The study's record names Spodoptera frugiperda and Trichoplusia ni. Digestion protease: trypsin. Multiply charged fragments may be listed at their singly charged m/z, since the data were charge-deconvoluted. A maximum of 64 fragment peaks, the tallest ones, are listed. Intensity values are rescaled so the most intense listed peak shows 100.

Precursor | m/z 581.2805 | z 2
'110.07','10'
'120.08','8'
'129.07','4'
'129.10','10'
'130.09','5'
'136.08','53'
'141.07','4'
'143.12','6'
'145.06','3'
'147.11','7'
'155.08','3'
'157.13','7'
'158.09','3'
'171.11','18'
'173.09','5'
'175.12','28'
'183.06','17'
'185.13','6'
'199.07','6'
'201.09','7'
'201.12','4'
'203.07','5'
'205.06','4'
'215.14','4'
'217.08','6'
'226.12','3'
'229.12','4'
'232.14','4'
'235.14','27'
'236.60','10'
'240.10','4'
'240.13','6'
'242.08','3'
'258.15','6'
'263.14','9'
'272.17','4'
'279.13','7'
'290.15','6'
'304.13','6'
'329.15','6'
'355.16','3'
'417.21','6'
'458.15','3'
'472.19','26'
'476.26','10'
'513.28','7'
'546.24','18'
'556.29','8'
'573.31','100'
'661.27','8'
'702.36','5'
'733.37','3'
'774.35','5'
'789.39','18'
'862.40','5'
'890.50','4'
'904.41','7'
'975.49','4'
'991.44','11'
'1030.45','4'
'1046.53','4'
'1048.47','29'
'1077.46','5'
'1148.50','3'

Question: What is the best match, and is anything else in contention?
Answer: IGSDSEPPFGR
Confidence: secure

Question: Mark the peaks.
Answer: 573.31 [y5]; 1048.47 [y10]; 175.12 [y1]; 789.39 [y7]; 171.11 [b2]; 991.44 [y9]; 476.26 [y4]; 556.29 [y5-NH3]; 120.08 [immonium F]; 904.41 [y8]; 217.08 [int(SE)]; 240.13 [b3-H2O]; 143.12 [a2]; 199.07 [int(SE-H2O)]; 258.15 [b3]; 203.07 [int(SD)]; 702.36 [y6]; 1030.45 [y10-H2O]; 232.14 [y2]; 158.09 [y1-NH3]; 355.16 [b4-H2O]; 145.06 [int(GS)]

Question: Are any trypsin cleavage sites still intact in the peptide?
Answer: Count: 0.

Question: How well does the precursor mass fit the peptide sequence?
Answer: The computed m/z is 581.2804; the error is therefore +0.2 ppm.

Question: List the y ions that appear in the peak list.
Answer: y1, y2, y4, y5, y6, y7, y8, y9 and y10.

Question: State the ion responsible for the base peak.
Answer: Ion: y5. m/z: 573.31. Corresponds to the last 5 residues (PPFGR), charge 1+.